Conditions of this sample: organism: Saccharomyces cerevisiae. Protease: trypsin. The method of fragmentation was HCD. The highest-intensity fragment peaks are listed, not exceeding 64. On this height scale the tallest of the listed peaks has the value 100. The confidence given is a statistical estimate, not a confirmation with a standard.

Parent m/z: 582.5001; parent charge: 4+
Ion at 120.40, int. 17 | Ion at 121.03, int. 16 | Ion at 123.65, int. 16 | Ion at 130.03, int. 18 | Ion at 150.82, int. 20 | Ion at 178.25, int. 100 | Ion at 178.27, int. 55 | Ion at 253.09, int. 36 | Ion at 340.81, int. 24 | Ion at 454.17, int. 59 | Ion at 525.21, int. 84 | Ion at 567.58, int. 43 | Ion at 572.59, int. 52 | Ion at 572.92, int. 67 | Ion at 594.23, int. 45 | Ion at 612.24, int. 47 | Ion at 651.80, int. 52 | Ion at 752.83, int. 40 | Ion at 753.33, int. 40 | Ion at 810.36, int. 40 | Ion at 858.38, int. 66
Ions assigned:
651.80  y11++
752.83  y13++
858.38  y15++
572.59  y15+++
253.09  b2
454.17  b4
525.21  b5
612.24  b6
594.23  b6-H2O
753.33  y13++ iso1
Assignment: HDSNASPNSDSEDGHHHNNKK
Conf.: 0.90
Molecular formula: C91H135N35O38 | Calculated mass: 2325.9707 Da | Precursor mass error: +0.2 ppm | Bond coverage: 6 of 20 | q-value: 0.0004